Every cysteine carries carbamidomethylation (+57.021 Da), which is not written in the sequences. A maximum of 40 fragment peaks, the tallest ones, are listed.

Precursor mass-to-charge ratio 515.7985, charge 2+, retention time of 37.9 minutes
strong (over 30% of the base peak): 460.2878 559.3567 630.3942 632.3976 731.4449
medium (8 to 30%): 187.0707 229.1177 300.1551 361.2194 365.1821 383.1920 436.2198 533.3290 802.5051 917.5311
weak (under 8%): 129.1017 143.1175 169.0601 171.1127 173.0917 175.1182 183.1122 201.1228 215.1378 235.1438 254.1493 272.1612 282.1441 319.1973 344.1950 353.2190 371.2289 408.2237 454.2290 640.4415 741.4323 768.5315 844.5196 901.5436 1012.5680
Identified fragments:
143.1175  int(GL-CO)
169.0601  b2-H2O
171.1127  int(GL)
173.0917  int(TA)
175.1182  y1
187.0707  b2
215.1378  int(LT)
272.1612  a3
282.1441  b3-H2O
300.1551  b3
344.1950  y3-NH3
361.2194  y3
371.2289  int(TAVV)
383.1920  b4-H2O
454.2290  b5-H2O
460.2878  y4
559.3567  y5
630.3942  y6
731.4449  y7
844.5196  y8
901.5436  y9
First choice: EGLTAVVSVR
Match confidence: 99%
Other contenders: -
PTMs: none
Monoisotopic mass: 1029.5819 Da
Mass error: +0.6 ppm
Intensity explained: 67%
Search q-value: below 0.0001
Residues whose order the peaks leave open: S8-V9

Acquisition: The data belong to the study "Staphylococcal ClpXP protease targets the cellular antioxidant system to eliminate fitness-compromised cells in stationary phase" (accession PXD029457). The sample was obtained from Staphylococcus aureus. Enzyme used for proteolysis: trypsin. Instrument of acquisition: Orbitrap Fusion Lumos.